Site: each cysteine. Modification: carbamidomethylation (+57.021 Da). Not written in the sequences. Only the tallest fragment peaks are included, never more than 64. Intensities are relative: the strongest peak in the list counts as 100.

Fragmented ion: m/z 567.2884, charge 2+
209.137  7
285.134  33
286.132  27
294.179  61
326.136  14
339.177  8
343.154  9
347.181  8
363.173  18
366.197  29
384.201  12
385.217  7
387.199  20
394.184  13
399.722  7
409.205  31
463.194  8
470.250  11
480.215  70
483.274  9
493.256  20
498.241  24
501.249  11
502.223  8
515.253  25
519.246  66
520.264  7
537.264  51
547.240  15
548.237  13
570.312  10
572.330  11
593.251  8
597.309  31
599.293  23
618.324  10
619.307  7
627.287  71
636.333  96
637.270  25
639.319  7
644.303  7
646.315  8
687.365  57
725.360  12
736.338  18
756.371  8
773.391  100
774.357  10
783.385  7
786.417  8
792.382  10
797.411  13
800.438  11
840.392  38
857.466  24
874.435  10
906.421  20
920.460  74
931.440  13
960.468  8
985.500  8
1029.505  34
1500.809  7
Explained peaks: 294.179 is y_2 +FK, 409.205 is y_3 +D, 537.264 is y_4 +Q, 636.333 is y_5 +V, 773.391 is y_6 +H, 387.199 is y_6++, 920.460 is y_7 +F, 498.241 is b_4, 597.309 is b_5 +V, 725.360 is b_6 +Q, 840.392 is b_7 +D, 519.246 is y_4-H2O, 618.324 is y_5-H2O, 619.307 is y_5-NH3, 756.371 is y_6-NH3, 470.250 is a_4, 285.134 is int(FH), 384.201 is int(VFH), 480.215 is int(HVQD)
Plausible peptides:
  NVFHVQDFK 99%
Mods: none; Elemental formula: C53H76N14O14; Precursor error: -3.8 ppm; Backbone bonds with an ion: 6 of 8; Precursor neutral mass: 1132.562 Da

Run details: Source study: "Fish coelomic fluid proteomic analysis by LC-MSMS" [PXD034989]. Enzyme: trypsin. The spectra were recorded on timsTOF Pro.